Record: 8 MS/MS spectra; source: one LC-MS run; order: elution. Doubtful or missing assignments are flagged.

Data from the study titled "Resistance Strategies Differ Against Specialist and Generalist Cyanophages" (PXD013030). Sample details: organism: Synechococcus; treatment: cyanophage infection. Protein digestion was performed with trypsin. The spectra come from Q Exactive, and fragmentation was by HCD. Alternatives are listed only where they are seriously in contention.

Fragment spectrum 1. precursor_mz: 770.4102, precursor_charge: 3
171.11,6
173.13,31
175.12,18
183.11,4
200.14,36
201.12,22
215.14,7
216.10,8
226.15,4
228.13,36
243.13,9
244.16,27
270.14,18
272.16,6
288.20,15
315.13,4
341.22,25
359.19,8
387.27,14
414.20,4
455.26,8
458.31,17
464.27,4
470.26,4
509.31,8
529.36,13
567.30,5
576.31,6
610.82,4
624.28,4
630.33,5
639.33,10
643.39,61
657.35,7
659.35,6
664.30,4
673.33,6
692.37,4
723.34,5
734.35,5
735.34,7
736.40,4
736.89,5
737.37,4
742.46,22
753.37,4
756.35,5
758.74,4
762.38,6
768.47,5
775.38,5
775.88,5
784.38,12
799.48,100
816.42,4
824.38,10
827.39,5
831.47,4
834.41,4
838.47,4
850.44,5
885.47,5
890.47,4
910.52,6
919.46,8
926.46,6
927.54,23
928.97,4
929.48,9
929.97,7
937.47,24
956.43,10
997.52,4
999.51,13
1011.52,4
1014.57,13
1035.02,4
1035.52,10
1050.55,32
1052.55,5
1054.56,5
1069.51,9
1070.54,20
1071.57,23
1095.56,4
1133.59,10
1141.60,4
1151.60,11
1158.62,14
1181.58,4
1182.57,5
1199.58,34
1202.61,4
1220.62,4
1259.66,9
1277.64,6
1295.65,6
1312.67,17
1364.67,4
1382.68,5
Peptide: SLAQE[+14.0157]GHSLITSGSQGVNAAVIR
Confidence: moderate, 70%
Peak labels:
175.12 y1
288.20 y2
387.27 y3
458.31 y4
643.39 y6
742.46 y7
799.48 y8
927.54 y9
464.27 y9(2+)
1014.57 y10
1158.62 y12
1259.66 y13
630.33 y13(2+)
201.12 b2
272.16 b3
824.38 b8
937.47 b9
1050.55 b10
1151.60 b11
576.31 b11(2+)
1295.65 b13
1382.68 b14
784.38 b16(2+)
926.46 b19(2+)
1011.52 b21(2+)
910.52 y9-NH3
1054.56 y11-NH3
1141.60 y12-NH3
183.11 b2-H2O
919.46 b9-H2O
1133.59 b11-H2O
567.30 b11-H2O(2+)
1220.62 b12-H2O
610.82 b12-H2O(2+)
1277.64 b13-H2O
639.33 b13-H2O(2+)
1364.67 b14-H2O
775.38 b16-H2O(2+)
775.88 b16-NH3(2+)
173.13 a2
244.16 a3
171.11 int. AV
215.14 int. IT
216.10 int. SQ
359.19 int. ITSG

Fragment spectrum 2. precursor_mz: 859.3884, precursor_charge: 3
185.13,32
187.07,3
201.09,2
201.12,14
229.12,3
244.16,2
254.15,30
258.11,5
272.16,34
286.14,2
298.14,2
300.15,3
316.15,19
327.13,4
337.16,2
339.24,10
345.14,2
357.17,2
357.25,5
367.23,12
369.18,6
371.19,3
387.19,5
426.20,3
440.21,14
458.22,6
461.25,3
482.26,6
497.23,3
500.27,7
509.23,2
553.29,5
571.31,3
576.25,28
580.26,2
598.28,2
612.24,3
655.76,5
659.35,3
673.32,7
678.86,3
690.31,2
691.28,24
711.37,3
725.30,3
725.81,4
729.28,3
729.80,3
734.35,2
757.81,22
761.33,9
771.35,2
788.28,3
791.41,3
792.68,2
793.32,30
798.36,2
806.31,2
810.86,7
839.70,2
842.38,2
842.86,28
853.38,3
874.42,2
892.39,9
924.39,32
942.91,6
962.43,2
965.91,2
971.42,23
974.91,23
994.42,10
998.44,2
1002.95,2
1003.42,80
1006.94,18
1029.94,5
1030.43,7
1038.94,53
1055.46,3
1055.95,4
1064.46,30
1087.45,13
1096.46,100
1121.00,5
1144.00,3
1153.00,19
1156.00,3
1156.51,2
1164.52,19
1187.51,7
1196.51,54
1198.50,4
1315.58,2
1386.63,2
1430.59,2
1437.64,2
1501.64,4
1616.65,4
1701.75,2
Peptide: ALSIDAGTYVAGFSNM[+15.9949]RN[+0.9840]DGC[+57.0215]SPR
Confidence: very high, 98%
Chemical formula: C106H166N32O39S2; Explained intensity: 84%; Backbone bonds with an ion: 16 of 23; Residues whose order the peaks leave open: A1-L2, G12-F13, N15-R17, G20-S22, P23-R24
Peak labels:
576.25 y5
691.28 y6
806.31 y7
612.24 y10(2+)
655.76 y11(2+)
757.81 y13(2+)
793.32 y14(2+)
842.86 y15(2+)
924.39 y16(2+)
974.91 y17(2+)
1003.42 y18(2+)
1038.94 y19(2+)
1096.46 y20(2+)
1196.51 y22(2+)
185.13 b2
272.16 b3
500.27 b5
571.31 b6
1153.00 b22(2+)
725.81 y13-CH4SO(2+)
761.33 y14-CH4SO(2+)
810.86 y15-CH4SO(2+)
892.39 y16-CH4SO(2+)
942.91 y17-CH4SO(2+)
965.91 y17-H2O(2+)
971.42 y18-CH4SO(2+)
994.42 y18-H2O(2+)
1006.94 y19-CH4SO(2+)
1029.94 y19-H2O(2+)
1030.43 y19-NH3(2+)
1064.46 y20-CH4SO(2+)
1087.45 y20-H2O(2+)
1164.52 y22-CH4SO(2+)
1187.51 y22-H2O(2+)
254.15 b3-H2O
367.23 b4-H2O
482.26 b5-H2O
553.29 b6-H2O
711.37 b8-H2O
874.42 b9-H2O
244.16 a3
853.38 parent-H2O(3+)
187.07 int. DA
201.12 int. LS
229.12 int. ID
298.14 int. SID-H2O
300.15 int. IDA
316.15 int. SID
345.14 int. DAGT
357.17 int. IDAG
387.19 int. SIDA

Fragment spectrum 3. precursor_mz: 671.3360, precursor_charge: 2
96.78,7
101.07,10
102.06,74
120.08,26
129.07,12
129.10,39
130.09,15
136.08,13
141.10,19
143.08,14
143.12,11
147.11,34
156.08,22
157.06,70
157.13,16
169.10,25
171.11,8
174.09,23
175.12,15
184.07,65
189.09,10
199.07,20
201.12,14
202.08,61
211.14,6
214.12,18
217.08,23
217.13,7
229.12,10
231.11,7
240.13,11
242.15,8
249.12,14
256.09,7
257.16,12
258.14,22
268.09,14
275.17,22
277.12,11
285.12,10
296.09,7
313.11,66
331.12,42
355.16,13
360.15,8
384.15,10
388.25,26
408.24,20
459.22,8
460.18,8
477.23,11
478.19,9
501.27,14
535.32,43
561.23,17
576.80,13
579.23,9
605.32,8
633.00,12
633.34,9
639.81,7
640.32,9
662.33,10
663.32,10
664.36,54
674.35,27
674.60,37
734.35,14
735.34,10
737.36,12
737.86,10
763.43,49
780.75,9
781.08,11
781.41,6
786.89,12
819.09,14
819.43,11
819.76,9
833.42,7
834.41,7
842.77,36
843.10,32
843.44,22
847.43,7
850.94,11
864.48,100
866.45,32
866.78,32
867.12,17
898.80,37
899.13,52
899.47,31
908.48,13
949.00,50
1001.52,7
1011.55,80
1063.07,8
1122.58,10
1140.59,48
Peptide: [+57.0215]-GSEFTVEFLQK
Confidence: moderate, 75%
Peak labels:
147.11 y1
275.17 y2
388.25 y3
535.32 y4
664.36 y5
763.43 y6
864.48 y7
1011.55 y8
1140.59 y9
202.08 b2
331.12 b3
478.19 b4
579.23 b5
129.10 y1-H2O
130.09 y1-NH3
257.16 y2-H2O
258.14 y2-NH3
1122.58 y9-H2O
184.07 b2-H2O
313.11 b3-H2O
460.18 b4-H2O
561.23 b5-H2O
174.09 a2
662.33 parent-H2O(2+)
477.23 int. EFTV
101.07 Imm-Q
102.06 Imm-E
120.08 Imm-F

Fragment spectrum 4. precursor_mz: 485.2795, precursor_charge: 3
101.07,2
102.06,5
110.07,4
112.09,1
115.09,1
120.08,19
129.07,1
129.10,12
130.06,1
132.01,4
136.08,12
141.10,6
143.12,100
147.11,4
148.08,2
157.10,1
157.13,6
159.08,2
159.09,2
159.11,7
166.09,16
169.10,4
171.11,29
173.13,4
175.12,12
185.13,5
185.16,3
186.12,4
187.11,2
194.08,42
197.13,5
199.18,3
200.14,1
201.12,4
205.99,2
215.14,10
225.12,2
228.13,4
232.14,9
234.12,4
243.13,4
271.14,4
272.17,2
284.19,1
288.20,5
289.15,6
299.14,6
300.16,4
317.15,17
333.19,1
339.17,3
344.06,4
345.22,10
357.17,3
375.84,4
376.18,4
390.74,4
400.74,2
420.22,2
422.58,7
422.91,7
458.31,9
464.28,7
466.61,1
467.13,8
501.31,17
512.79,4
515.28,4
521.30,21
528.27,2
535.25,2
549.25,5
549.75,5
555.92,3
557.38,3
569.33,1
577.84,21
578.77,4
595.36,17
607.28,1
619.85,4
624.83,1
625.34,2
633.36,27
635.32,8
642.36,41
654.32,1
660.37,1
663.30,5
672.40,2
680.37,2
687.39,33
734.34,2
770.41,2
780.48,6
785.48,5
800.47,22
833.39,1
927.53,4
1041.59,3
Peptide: GIELNFK[+57.0215]HLLGR
Confidence: high, 90%
Chemical formula: C66H108N20O17; Explained intensity: 50%; Backbone bonds with an ion: 10 of 11; Residues whose order the peaks leave open: G1-I2
Peak labels:
175.12 y1
232.14 y2
345.22 y3
458.31 y4
595.36 y5
780.48 y6
390.74 y6(2+)
464.28 y7(2+)
1041.59 y8
521.30 y8(2+)
577.84 y9(2+)
642.36 y10(2+)
171.11 b2
300.16 b3
512.79 y8-NH3(2+)
569.33 y9-NH3(2+)
633.36 y10-H2O(2+)
143.12 a2
200.14 int. LN-CO
215.14 int. IE-CO
225.12 int. IE-H2O
228.13 int. LN
243.13 int. IE
284.19 int. LLG
333.19 int. FK[+57.0215]
339.17 int. ELN-H2O
357.17 int. ELN
102.06 Imm-E
110.07 Imm-H
112.09 Imm-R-NH3
120.08 Imm-F

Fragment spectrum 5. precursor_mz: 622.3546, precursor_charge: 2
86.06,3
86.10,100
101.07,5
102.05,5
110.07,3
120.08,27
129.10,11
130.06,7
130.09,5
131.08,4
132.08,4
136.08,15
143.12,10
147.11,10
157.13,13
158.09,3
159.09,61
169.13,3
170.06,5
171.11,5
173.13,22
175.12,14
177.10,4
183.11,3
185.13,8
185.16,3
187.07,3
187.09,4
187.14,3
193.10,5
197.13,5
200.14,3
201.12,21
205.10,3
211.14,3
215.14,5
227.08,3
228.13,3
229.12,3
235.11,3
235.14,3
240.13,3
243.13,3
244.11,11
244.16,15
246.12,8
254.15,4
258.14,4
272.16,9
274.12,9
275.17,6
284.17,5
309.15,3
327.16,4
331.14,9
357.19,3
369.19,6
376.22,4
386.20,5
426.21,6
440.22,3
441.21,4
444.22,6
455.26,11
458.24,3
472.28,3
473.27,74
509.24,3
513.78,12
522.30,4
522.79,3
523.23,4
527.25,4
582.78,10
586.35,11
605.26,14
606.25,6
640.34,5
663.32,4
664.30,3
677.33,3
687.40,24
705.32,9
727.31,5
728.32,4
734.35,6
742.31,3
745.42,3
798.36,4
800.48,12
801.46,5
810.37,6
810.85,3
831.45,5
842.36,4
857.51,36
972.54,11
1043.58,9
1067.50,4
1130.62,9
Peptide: ISWGLTIPTQK
Confidence: very high, 99%
Chemical formula: C58H94N14O16; Explained intensity: 63%; Backbone bonds with an ion: 10 of 10; Residues whose order the peaks leave open: none
Peak labels:
147.11 y1
275.17 y2
376.22 y3
473.27 y4
586.35 y5
687.40 y6
800.48 y7
857.51 y8
1043.58 y9
522.30 y9(2+)
1130.62 y10
201.12 b2
444.22 b4
129.10 y1-H2O
130.09 y1-NH3
258.14 y2-NH3
455.26 y4-H2O
513.78 y9-NH3(2+)
183.11 b2-H2O
369.19 b3-H2O
426.21 b4-H2O
640.34 b6-H2O
173.13 a2
143.12 int. GL-CO
171.11 int. GL
187.14 int. LT-CO
197.13 int. LT-H2O
211.14 int. IP
215.14 int. LT
246.12 int. SW-CO
254.15 int. GLT-H2O
272.16 int. GLT
274.12 int. SW
309.15 int. PTQ-H2O
327.16 int. PTQ
331.14 int. SWG
357.19 int. WGL
458.24 int. WGLT
86.10 Imm-L/I
101.07 Imm-Q
159.09 Imm-W

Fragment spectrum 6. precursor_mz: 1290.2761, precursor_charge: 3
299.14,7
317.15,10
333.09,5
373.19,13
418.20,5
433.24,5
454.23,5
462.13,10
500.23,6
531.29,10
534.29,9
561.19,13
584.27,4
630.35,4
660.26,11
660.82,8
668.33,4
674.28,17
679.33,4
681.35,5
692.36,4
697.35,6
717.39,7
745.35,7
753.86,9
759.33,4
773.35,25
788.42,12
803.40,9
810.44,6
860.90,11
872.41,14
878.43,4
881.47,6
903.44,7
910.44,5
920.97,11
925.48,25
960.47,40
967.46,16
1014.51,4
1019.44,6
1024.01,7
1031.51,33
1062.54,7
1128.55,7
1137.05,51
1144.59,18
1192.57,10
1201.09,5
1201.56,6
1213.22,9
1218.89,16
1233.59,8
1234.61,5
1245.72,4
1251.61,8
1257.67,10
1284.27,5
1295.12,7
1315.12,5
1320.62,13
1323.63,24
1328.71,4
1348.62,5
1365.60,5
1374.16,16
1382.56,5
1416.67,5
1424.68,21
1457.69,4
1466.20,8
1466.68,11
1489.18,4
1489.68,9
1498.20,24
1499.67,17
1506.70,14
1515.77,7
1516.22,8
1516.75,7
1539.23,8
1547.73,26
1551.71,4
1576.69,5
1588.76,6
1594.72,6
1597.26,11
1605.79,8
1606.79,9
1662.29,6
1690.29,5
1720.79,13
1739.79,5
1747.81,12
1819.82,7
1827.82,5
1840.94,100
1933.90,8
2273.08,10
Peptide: VIC[+57.0215]N[+0.9840]GEVVM[+15.9949]TTGSTQPEINVDVWSGNHPFFTGTQK picked at isotope +2
Confidence: high, 90%
Chemical formula: C168H256N44O57S2; Explained intensity: 56%; Backbone bonds with an ion: 26 of 34; Residues whose order the peaks leave open: V1-I2, G5-E6, P16-E17, G25-N26, P28-F29, G32-K35
Peak labels:
433.24 y4
534.29 y5
681.35 y6
925.48 y8
1062.54 y9
1233.59 y11
1320.62 y12
660.82 y12(2+)
1506.70 y13
753.86 y13(2+)
1605.79 y14
803.40 y14(2+)
1720.79 y15
860.90 y15(2+)
910.44 y16(2+)
967.46 y17(2+)
1024.01 y18(2+)
2273.08 y20
1137.05 y20(2+)
1201.09 y21(2+)
1251.61 y22(2+)
1295.12 y23(2+)
1323.63 y24(2+)
1374.16 y25(2+)
1424.68 y26(2+)
1498.20 y27(2+)
1547.73 y28(2+)
1597.26 y29(2+)
1690.29 y31(2+)
1747.81 y32(2+)
1827.82 y33(2+)
1218.89 y33(3+)
373.19 b3
674.28 b6
773.35 b7
872.41 b8
1019.44 b9
1365.60 b13
1594.72 b15
1933.90 b18
454.23 y8-H2O(2+)
1489.68 y13-NH3
745.35 y13-NH3(2+)
1588.76 y14-NH3
1128.55 y20-NH3(2+)
1192.57 y21-NH3(2+)
1315.12 y24-NH3(2+)
1466.20 y27-CH4SO(2+)
1489.18 y27-H2O(2+)
1539.23 y28-NH3(2+)
1576.69 b15-H2O
333.09 int. C[+57.0215]N[+0.9840]G
462.13 int. C[+57.0215]N[+0.9840]GE
668.33 int. PEINVD
1606.79 y14 M+1

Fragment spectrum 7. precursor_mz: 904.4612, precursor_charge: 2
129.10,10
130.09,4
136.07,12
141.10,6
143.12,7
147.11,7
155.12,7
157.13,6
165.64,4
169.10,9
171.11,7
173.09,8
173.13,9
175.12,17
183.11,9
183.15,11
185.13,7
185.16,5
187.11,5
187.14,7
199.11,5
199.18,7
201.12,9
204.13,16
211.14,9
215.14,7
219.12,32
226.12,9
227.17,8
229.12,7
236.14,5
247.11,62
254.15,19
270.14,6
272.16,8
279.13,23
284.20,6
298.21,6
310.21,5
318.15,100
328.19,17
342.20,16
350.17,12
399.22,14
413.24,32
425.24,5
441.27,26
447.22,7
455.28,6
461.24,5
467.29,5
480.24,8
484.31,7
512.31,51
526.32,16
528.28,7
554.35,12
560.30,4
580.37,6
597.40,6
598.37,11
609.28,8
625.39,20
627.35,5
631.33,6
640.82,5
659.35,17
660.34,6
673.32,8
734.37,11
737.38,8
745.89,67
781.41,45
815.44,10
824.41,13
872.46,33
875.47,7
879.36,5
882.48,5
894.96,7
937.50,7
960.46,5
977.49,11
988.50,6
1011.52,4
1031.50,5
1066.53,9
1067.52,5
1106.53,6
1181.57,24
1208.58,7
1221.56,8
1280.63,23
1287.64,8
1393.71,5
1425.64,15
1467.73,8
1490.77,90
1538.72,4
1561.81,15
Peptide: not identified

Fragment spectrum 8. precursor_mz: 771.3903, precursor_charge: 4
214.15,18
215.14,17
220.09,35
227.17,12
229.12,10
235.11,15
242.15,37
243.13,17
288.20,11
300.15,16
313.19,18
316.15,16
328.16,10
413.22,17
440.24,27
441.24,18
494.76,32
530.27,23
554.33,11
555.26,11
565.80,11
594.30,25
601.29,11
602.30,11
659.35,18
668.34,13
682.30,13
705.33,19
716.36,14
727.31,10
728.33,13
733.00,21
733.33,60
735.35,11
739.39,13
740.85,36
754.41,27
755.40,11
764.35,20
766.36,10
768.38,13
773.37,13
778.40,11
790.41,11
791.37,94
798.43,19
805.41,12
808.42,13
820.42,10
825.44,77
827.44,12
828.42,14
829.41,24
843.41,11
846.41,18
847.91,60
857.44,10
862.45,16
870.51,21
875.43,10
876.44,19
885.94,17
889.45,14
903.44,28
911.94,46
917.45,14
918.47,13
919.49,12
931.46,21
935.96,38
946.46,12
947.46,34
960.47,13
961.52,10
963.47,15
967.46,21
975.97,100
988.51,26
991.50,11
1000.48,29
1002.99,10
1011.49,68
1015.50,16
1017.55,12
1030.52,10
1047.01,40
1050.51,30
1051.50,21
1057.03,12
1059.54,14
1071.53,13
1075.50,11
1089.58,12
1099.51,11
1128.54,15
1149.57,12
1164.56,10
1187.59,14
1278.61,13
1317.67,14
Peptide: LQAQLAEAYAAGAQLTAMEVSSHALDQHR picked at isotope +2
Confidence: very high, 99%
Chemical formula: C131H210N40O44S; Explained intensity: 52%; Backbone bonds with an ion: 24 of 28; Residues whose order the peaks leave open: L1-Q2, A6-E7, Q27-R29
Peak labels:
440.24 y3
555.26 y4
668.34 y5
739.39 y6
876.44 y7
963.47 y8
1050.51 y9
1149.57 y10
1278.61 y11
705.33 y12(2+)
740.85 y13(2+)
791.37 y14(2+)
847.91 y15(2+)
911.94 y16(2+)
947.46 y17(2+)
975.97 y18(2+)
1011.49 y19(2+)
1047.01 y20(2+)
1128.54 y21(2+)
242.15 b2
313.19 b3
441.24 b4
554.33 b5
754.41 b7
825.44 b8
988.51 b9
1059.54 b10
1187.59 b12
946.46 y8-NH3
903.44 y16-NH3(2+)
967.46 y18-NH3(2+)
1002.99 y19-NH3(2+)
808.42 b8-NH3
214.15 a2
215.14 int. LT
229.12 int. EV
235.11 int. AY
316.15 int. EVS
328.16 int. QAQ